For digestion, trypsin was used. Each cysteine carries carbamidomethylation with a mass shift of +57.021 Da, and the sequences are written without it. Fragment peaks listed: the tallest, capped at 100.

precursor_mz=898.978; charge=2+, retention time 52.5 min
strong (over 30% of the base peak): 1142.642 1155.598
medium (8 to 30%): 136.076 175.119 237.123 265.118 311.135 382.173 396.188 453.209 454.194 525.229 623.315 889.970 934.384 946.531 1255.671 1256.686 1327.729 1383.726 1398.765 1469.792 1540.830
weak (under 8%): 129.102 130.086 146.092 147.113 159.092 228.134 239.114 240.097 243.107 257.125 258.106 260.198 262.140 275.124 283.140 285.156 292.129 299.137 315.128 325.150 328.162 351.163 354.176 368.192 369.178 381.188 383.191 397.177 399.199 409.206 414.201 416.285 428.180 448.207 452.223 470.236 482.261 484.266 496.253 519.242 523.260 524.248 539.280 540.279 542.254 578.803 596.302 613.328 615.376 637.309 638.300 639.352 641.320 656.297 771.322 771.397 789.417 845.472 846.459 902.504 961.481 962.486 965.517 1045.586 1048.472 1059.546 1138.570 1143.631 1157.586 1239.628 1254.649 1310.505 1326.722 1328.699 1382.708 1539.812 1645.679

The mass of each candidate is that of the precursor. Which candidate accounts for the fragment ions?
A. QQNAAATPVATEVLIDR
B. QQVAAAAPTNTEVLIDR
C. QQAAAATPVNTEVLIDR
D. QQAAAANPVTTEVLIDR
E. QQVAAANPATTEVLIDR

QQAAAANPVTTEVLIDR, listed as D.

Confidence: firm
Assignments: 175.12 (y1+), 239.11 (b2-H2O+), 240.10 (b2-NH3+), 257.13 (b2+), 283.14 (int. ANP), 285.16 (int. AAAA), 311.14 (b3-NH3+), 328.16 (b3+), 354.18 (int. AANP), 381.19 (b4-H2O+), 382.17 (b4-NH3+), 399.20 (b4+), 452.22 (b5-H2O+), 453.21 (b5-NH3+), 470.24 (b5+), 523.26 (b6-H2O+), 524.25 (b6-NH3+), 615.38 (y5+), 637.31 (b7-H2O+), 638.30 (b7-NH3+), 845.47 (y7+), 889.97 (p-H2O++), 946.53 (y8+), 1045.59 (y9+), 1142.64 (y10+), 1256.69 (y11+), 1327.73 (y12+), 1398.77 (y13+), 1469.79 (y14+), 1540.83 (y15+)
Probable second peptide in the scan: QEGVGAVPPDSLAAESIR, charge 2, m/z 898.46; its peaks: 315.13 (b3+), 414.20 (b4+), 542.25 (b6+), 1155.60 (y11+)